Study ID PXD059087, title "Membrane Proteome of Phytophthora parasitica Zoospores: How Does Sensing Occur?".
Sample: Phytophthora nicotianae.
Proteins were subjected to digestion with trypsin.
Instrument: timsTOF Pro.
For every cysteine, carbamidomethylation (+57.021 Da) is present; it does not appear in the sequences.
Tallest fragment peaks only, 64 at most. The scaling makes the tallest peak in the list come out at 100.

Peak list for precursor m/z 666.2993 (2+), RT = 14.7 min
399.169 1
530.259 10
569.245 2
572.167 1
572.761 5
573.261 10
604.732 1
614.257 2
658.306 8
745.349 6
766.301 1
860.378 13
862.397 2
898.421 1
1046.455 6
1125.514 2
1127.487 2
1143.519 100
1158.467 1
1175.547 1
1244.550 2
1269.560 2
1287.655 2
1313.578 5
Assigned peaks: 530.26: y4 | 745.35: y6 +SQ | 860.38: y7 +D | 1046.46: y8 +W | 1143.52: y9 +P | 1244.55: y10 +T | 569.25: b5-H2O | 399.17: int(PWD) | 614.26: int(PWDSQ)
Proposed peptides:
#1 STPWDSQPEER: 0.99
Modified residues: none
Molecular formula: C56H82N16O22
Calculated monoisotopic mass: 1330.5790 Da
Mass error: +3.8 ppm
Intensity explained: 76%
Observed mass: 1330.584 Da
Order not shown by the fragments: S6-Q7, P8-R11